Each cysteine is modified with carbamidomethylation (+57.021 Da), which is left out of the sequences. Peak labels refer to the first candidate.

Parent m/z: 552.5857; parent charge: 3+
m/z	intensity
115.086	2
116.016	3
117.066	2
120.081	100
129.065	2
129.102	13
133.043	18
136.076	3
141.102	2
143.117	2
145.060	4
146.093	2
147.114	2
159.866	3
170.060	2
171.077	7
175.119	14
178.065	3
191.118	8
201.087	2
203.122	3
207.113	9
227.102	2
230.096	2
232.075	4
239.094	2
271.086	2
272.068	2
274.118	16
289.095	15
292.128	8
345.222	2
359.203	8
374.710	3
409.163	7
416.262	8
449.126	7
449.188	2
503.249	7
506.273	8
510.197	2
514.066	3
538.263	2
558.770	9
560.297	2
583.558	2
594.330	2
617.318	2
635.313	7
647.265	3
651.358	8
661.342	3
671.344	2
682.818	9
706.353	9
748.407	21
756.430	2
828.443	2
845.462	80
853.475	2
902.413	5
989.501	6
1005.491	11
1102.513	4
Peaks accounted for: 175.12 y1, 594.33 y4, 651.36 y5, 748.41 y6, 374.71 y6^2+, 845.46 y7, 1005.49 y8, 503.25 y8^2+, 682.82 y11^2+, 145.06 b2, 292.13 b3, 828.44 y7-NH3, 558.77 y9-NH3^2+, 274.12 b3-H2O, 117.07 a2, 232.08 int. AC, 289.10 int. CQ, 449.13 int. CQC, 120.08 immonium F, 133.04 immonium C(cam), 136.08 immonium Y
Candidate sequences:
- GSFACQCPPGYQKR, 0.99
Chemical formula: C70H106N22O21S2
Theoretical neutral mass: 1654.7344 Da
Mass error: +0.5 ppm
Share of listed intensity explained: 67%
Backbone bonds with an ion: 8 of 13
Protein's organism: Homo sapiens
Precursor neutral mass: 1654.735 Da
Order not shown by the fragments: G1-S2, A4-Q6, Y11-K13

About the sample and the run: The sample was obtained from Homo sapiens. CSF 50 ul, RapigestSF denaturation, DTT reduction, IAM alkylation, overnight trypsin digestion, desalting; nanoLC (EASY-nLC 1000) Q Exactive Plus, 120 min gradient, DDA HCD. Sample conditions: material: cerebrospinal fluid. Proteins were proteolysed with trypsin. These are deconvoluted peaks, so an ion of higher charge, the precursor included, can appear at its 1+ m/z.